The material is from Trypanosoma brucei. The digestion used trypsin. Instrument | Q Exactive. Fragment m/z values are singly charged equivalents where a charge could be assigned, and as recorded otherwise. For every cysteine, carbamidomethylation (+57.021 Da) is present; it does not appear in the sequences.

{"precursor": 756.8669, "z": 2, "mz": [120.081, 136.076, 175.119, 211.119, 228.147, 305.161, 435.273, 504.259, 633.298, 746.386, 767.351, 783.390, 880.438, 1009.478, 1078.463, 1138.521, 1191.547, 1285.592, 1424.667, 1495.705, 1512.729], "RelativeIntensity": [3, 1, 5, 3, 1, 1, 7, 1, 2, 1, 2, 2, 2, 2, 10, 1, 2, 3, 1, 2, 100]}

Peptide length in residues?
It contains 12 residues.

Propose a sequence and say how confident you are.
ARFEELCGDLFR - 99%

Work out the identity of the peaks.
120.081 -> immonium F; 175.119 -> y1; 211.119 -> b2-NH3; 228.147 -> b2; 305.161 -> y2-NH3; 435.273 -> y3; 504.259 -> b4; 633.298 -> b5; 746.386 -> b6; 767.351 -> y6; 880.438 -> y7; 1009.478 -> y8; 1078.463 -> b9; 1138.521 -> y9; 1191.547 -> b10; 1285.592 -> y10; 1424.667 -> y11-NH3; 1512.729 -> prec

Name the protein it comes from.
Heat shock 70 kDa protein 4 (P11145), residues 303 to 314; it is shared, with other genes numbering 1.

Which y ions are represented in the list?
y1, y3, y6, y7, y8, y9 and y10.

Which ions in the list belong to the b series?
b2, b4, b5, b6, b9 and b10.